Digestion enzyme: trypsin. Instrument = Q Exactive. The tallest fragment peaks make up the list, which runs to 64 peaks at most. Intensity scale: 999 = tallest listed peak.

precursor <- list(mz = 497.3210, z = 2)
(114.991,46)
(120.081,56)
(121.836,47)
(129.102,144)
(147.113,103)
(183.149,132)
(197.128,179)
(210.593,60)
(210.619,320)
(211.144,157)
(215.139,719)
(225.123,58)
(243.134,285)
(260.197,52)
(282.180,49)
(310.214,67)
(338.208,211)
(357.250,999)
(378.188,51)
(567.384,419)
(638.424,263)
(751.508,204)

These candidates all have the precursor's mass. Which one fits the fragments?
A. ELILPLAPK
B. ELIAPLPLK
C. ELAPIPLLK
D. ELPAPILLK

Answer: B
Matched b and y ion counts: 4 for A, 7 for B, 4 for C and 4 for D.

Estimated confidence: 0.99
Annotated peaks: y3 at 357.250, a2 at 215.139, y5 at 567.384, b2 at 243.134, y6 at 638.424, b3-H2O at 338.208, y7 at 751.508, internal PL at 211.144, y1-H2O at 129.102, internal PL-CO at 183.149, y1 at 147.113, b2-H2O at 225.123, y2 at 260.197, internal IAP at 282.180